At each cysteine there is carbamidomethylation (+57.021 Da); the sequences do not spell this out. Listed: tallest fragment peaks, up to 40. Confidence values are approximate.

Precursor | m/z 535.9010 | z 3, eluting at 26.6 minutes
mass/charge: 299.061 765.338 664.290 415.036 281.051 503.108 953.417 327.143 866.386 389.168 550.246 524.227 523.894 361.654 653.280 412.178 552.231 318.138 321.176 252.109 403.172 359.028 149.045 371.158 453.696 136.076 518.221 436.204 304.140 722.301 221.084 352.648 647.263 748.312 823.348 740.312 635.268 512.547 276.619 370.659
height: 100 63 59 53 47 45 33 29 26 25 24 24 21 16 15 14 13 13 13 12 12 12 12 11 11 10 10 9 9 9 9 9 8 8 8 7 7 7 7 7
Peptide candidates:
* NHHYTSTTNNDSSK [0.99]
Mods: none | Chemical formula: C64H96N22O27 | Monoisotopic mass: 1604.6815 Da | Mass error: -0.2 ppm | Explained intensity: 54% | Bond coverage: 10 of 13 | Protein's organism: Saccharomyces cerevisiae | Specificity: one end was not made by the enzyme | Stretches of unproven order: N1-H2, S12-K14
Peak assignments:
321.176 y3
436.204 y4
550.246 y5
664.290 y6
765.338 y7
866.386 y8
953.417 y9
252.109 b2
389.168 b3
552.231 b4
276.619 b4++
653.280 b5
327.143 b5++
740.312 b6
370.659 b6++
647.263 y6-NH3
748.312 y7-NH3
371.158 b3-H2O
635.268 b5-H2O
318.138 b5-H2O++
722.301 b6-H2O
361.654 b6-H2O++
823.348 b7-H2O
412.178 b7-H2O++
136.076 imm. Y

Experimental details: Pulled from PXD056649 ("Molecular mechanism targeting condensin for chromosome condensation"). Species of origin: Saccharomyces cerevisiae. The sample: material: recombinant full-length Sgo1 with condensin holo-complex; treatment: BS3 crosslinking; extract: gel band, GluC then trypsin digest. Proteins were cut into peptides with trypsin. Instrument: Orbitrap Fusion Lumos.